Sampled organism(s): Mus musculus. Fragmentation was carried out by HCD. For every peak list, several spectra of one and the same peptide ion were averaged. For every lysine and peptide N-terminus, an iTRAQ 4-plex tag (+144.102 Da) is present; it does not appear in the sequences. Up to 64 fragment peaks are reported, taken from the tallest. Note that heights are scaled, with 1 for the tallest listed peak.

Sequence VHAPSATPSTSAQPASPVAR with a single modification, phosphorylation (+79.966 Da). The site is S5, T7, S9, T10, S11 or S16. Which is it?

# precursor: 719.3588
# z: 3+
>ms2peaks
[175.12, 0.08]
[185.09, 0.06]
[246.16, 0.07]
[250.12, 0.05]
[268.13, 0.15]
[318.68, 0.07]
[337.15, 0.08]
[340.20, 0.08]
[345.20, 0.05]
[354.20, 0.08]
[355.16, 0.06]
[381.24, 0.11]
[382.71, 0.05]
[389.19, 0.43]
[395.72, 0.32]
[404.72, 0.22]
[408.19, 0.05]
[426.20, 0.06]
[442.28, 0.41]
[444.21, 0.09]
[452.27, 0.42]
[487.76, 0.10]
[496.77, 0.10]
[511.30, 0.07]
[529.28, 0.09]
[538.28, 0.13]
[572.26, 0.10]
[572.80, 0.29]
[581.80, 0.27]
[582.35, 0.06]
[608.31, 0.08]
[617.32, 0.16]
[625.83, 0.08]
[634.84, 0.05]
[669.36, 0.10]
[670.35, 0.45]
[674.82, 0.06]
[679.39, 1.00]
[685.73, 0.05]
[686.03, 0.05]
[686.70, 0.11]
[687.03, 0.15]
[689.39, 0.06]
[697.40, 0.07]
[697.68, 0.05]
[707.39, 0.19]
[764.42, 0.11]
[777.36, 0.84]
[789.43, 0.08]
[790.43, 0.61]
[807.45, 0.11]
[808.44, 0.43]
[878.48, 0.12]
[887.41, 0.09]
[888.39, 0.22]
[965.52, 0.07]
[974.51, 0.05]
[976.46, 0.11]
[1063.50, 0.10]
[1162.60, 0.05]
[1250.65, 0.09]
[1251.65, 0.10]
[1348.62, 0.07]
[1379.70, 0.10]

VHAPSATPSTSAQPAS(ph)PVAR, modified at S16. The ion evidence from y7++ at 389.19, y7+ at 777.36 and y9+ at 976.46 matches a modified S16 and not a modification on S11. y7++ at 389.19, y7+ at 777.36 and y9+ at 976.46 can be matched with the modification on S16, but not with it on T10. y7++ at 389.19, y7+ at 777.36 and y9+ at 976.46 will fit S16 but will not fit S9.

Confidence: 99%
Identified fragments:
- 679.39: y7-H3PO4+
- 777.36: y7+
- 790.43: b7-H2O+
- 389.19: y7++
- 808.44: b7+
- 452.27: b3+
- 442.28: y4+
- 395.72: b7-H2O++
- 581.80: b11-H2O++
- 404.72: b7++
- 707.39: b6+
- 617.32: b12-H2O++
- 687.03: precursor-H3PO4+++ iso1
- 538.28: b10-H2O++
- 878.48: y9-H3PO4+
- 807.45: y8-H3PO4+
- 976.46: y9+
- 381.24: b2+
- 686.70: precursor-H3PO4+++
- 1251.65: b12+
- 487.76: b9-H2O++
- 572.26: int PSTSAQ
- 496.77: b9++
- 1063.50: y10+
- 1379.70: b13+
- 444.21: y8-H2O++
- 1250.65: y13-H3PO4+
- 887.41: y8-H2O+
- 340.20: y7-H3PO4++
- 354.20: b6++
- 175.12: y1+
- 625.83: y13-H3PO4++
- 965.52: y10-H3PO4+
- 511.30: y5-H3PO4+
- 246.16: y2+
- 318.68: b5++
- 1348.62: y13+
- 185.09: int PS
- 674.82: y13++
- 689.39: b6-H2O+
- 1162.60: b11-H2O+
- 345.20: b6-H2O++
- 974.51: b9-H2O+